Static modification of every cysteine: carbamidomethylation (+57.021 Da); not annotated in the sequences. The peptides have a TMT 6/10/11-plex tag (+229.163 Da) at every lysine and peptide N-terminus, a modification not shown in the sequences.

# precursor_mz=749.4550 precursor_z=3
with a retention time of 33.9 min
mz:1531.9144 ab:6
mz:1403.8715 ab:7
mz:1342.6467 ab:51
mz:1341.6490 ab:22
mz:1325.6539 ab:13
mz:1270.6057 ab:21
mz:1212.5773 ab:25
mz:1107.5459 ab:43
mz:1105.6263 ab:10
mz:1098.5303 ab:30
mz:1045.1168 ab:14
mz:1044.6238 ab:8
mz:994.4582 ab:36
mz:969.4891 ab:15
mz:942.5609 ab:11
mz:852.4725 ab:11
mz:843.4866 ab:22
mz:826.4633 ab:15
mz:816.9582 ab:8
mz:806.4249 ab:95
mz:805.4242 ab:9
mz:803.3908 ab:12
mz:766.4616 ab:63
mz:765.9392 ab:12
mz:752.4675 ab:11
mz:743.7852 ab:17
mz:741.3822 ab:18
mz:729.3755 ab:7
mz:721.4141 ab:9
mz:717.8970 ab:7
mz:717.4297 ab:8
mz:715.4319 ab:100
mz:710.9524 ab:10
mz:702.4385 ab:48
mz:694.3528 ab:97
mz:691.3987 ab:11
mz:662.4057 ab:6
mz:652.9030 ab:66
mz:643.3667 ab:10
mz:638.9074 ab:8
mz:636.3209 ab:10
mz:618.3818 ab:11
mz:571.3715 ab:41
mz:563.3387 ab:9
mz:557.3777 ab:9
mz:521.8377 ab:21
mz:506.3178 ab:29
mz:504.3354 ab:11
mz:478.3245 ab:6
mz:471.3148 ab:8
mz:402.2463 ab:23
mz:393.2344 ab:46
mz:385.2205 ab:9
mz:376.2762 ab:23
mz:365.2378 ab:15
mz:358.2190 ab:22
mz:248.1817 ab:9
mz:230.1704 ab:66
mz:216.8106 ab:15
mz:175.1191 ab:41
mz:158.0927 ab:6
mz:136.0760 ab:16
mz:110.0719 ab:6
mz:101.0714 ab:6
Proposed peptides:
* SGKPLTVYVQPNQK | firm, 99%
Modifications: only the fixed ones; Elemental formula: C94[13C]12H175N22[15N]3O27; Calculated monoisotopic mass: 2245.3403 Da; Mass error: +1.3 ppm; Bonds covered: 9 of 13; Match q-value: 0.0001; Neutral mass: 2245.343 Da; Order taken from the database: S1-L5
Annotation: y1 (376.28), y2 (504.34), y3 (618.38), y4 (715.43), y4 2+ (358.22), y5 (843.49), y6 (942.56), y7 (1105.63), b5 2+ (471.31), b6 2+ (521.84), b7 2+ (571.37), b8 2+ (652.90), b9 (1403.87), b9 2+ (702.44), b10 (1531.91), b10 2+ (766.46), y5-NH3 (826.46), precursor-NH3 3+ (743.79), immonium Q (101.07), immonium Y (136.08), tag ion (230.17)

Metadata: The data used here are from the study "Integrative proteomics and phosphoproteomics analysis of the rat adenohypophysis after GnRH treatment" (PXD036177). In terms of species, the sample is from Rattus norvegicus. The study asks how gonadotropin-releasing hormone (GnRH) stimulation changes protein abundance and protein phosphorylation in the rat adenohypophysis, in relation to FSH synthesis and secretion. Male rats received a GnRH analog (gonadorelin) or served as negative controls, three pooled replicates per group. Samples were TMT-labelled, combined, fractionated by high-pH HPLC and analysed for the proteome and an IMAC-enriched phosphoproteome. Experimental condition: material: adenohypophysis; multiplexed conditions: negative control and GnRH (gonadorelin) treated. Protein cleavage by trypsin. Acquired on Q Exactive HF with HCD.